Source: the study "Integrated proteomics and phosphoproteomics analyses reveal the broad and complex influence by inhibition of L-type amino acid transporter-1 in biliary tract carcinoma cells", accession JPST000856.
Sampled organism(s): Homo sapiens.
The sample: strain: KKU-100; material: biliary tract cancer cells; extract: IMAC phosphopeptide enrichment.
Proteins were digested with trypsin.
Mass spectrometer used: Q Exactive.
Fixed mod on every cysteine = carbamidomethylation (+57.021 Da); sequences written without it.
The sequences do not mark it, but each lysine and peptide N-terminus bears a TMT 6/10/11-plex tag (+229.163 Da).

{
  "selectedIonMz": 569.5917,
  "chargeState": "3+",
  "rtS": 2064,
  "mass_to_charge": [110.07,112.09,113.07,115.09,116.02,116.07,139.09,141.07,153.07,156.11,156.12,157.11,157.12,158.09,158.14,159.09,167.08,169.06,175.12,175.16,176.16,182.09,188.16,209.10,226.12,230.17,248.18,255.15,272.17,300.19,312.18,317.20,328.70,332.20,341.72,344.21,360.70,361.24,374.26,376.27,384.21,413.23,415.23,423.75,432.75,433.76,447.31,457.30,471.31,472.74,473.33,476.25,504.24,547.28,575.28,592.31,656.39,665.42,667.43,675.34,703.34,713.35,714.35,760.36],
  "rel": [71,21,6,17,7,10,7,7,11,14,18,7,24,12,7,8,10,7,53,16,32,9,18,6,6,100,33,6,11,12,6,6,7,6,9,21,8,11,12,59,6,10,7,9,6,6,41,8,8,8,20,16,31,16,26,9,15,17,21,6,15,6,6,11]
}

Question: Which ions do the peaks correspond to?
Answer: y1 +K (376.27), y2 +A (447.31), b1 +N (344.21), b2 +C (504.24), b3 +A (575.28), b4 +Q (703.34), b5 +G (760.36), y5-H3PO4(2+) (360.70), a2 (476.25), a3 (547.28), a4 (675.34), tag ion (230.17)

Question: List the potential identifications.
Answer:
- NCAQGEGS(ph)M(ox)AK, probability 99%

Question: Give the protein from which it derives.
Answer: (E3-independent) E2 ubiquitin-conjugating enzyme (UBE2O, Q9C0C9), residues 374 to 384.